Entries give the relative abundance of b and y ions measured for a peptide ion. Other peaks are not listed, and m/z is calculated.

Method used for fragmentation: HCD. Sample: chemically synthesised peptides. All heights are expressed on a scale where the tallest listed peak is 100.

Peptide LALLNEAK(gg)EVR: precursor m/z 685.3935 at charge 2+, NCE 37
pk 959.490 100 (y7)
pk 185.128 60 (b2)
pk 1072.575 49 (y8)
pk 716.405 39 (y5)
pk 845.448 33 (y6)
pk 298.213 28 (b3)
pk 1185.659 20 (y9)
pk 175.119 18 (y1)
pk 274.187 17 (y2)
pk 645.368 12 (y4)
pk 403.230 10 (y3)
pk 1256.696 6 (y10)
pk 423.227 2 (y6 2+)

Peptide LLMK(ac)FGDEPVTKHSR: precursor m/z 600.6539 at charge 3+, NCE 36
pk 824.474 100 (y7)
pk 636.820 49 (y11 2+)
pk 628.353 43 (y5)
pk 1125.565 43 (y10)
pk 412.741 39 (y7 2+)
pk 227.175 36 (b2)
pk 399.210 34 (y3)
pk 1272.633 33 (y11)
pk 953.516 30 (y8)
pk 563.286 27 (y10 2+)
pk 721.873 24 (y12 2+)
pk 175.119 21 (y1)
pk 637.328 20 (b11 2+)
pk 727.421 19 (y6)
pk 262.151 17 (y2)
pk 527.305 17 (y4)
pk 787.393 10 (y13 2+)
pk 1068.543 10 (y9)
pk 1273.650 10 (b11)
pk 477.262 8 (y8 2+)
pk 528.321 3 (b4)

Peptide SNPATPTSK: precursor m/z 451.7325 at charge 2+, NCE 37
pk 432.245 100 (y4)
pk 533.293 41 (y5)
pk 202.082 37 (b2)
pk 701.383 36 (y7)
pk 604.330 34 (y6)
pk 234.145 32 (y2)
pk 351.195 28 (y7 2+)
pk 335.193 15 (y3)
pk 147.113 14 (y1)
pk 299.135 2 (b3)